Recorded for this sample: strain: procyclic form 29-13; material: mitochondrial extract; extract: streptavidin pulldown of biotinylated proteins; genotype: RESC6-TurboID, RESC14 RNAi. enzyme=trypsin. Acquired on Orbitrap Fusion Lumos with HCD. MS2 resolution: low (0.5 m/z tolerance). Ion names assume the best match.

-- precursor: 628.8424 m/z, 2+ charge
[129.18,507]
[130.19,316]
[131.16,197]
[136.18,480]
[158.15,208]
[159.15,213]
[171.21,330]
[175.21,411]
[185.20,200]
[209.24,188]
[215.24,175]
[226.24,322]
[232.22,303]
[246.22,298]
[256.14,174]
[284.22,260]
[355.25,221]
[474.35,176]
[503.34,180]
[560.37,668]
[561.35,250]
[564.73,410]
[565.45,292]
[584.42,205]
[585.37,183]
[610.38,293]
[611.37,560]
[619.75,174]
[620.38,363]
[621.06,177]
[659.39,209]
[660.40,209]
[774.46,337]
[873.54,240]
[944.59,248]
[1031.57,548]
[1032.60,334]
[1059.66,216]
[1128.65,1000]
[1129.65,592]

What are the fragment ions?
m/z 175.21: y1
m/z 232.22: y2
m/z 474.35: y4
m/z 660.40: y5
m/z 774.46: y6
m/z 873.54: y7
m/z 944.59: y8
m/z 1031.57: y9
m/z 1128.65: y10
m/z 564.73: y10++
m/z 226.24: b2
m/z 158.15: y1-NH3
m/z 215.24: y2-NH3
m/z 209.24: b2-NH3
m/z 619.75: p-H2O++
m/z 159.15: imm. W
m/z 1032.60: y9 iso1
m/z 1129.65: y10 iso1

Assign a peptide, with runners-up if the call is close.
KPSAVNWIEGR
Reliability: 99%
Close rivals: none

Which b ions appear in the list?
b2.